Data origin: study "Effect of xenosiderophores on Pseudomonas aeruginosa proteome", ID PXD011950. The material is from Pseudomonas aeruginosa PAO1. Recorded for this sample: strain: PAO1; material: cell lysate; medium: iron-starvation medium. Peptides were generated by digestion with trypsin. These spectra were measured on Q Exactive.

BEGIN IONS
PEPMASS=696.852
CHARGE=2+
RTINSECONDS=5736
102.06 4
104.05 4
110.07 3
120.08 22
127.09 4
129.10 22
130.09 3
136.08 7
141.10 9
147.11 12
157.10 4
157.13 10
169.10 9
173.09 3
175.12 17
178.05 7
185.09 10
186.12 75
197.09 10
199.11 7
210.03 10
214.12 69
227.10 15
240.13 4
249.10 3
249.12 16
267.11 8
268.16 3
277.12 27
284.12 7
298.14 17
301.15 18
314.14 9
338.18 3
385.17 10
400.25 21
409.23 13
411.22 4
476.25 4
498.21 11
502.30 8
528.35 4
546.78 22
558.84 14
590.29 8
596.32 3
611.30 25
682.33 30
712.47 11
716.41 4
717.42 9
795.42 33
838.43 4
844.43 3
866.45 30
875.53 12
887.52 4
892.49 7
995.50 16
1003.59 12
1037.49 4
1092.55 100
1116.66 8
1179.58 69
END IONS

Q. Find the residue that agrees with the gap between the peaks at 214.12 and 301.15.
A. Taking the difference yields 87.03, in agreement with serine (S), residue mass 87.03.

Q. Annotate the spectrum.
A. y1 +R (175.12); y2 +Y (338.18); y3 +C(cam) (498.21); y4 +L (611.30); y5 +A (682.33); y6 +L (795.42); y7 +A (866.45); y8 +E (995.50); y9 +P (1092.55); y9²⁺ (546.78); y10 +S (1179.58); y10²⁺ (590.29); b2 +NV (214.12); b3 +S (301.15); b2-NH3 (197.09); b3-NH3 (284.12); a2 (186.12); int SP-CO (157.10); int SP (185.09); int PE-CO (199.11); int PE (227.10); int PEA (298.14); int SPE (314.14); int SPEA (385.17); int PEAL (411.22); immonium E (102.06); immonium Y (136.08)

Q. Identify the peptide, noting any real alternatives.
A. NVSPEALALC(cam)YR
Confidence in the match: 99%
Runners-up: n/a
Probable second peptide in the scan: FELGAYALKPGVK (2+, m/z 696.90): y1 (147.11); b2 (277.12); y4 (400.25); y5 (528.35); y7 (712.47); y8 (875.53); y10 (1003.59)